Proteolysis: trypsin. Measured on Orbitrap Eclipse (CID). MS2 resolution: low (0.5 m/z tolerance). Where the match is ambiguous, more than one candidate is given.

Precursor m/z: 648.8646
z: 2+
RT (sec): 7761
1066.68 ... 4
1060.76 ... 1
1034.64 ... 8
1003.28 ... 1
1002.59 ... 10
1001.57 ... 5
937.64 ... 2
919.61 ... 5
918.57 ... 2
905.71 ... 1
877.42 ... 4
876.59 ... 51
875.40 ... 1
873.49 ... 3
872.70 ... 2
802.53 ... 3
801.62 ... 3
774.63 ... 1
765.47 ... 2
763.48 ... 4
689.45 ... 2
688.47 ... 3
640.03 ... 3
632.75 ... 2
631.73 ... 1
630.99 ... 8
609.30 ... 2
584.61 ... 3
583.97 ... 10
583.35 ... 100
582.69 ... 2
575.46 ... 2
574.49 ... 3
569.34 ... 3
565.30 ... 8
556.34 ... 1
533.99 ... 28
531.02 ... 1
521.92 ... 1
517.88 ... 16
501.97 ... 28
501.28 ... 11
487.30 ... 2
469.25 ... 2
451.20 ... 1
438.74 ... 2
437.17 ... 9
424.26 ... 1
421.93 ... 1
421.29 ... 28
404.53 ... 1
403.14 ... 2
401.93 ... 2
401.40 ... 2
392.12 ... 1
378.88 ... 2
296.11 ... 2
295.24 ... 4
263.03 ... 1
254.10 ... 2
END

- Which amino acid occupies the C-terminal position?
  Methionine, symbol M.

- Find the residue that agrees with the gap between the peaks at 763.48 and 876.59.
  The two peaks differ by 113.11; this matches leucine or isoleucine (L/I), residue mass 113.08.

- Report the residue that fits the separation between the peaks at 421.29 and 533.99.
  The gap is 112.70, which matches leucine or isoleucine (L/I), residue mass 113.08.

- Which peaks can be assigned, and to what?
  421.29: y4, 533.99: y5 +L, 763.48: b4, 876.59: b5 +L, 403.14: y4-H2O, 640.03: prec-H2O^2, 877.42: b5+i

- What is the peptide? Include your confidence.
  [+304.2071]-IITMLPSSM (98%)

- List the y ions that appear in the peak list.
  y4 and y5.

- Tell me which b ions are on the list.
  b4 and b5.

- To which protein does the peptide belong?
  3-hydroxyisobutyrate dehydrogenase, mitochondrial (Hibadh, Q99L13), residues 98 to 106.

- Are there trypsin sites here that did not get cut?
  Zero.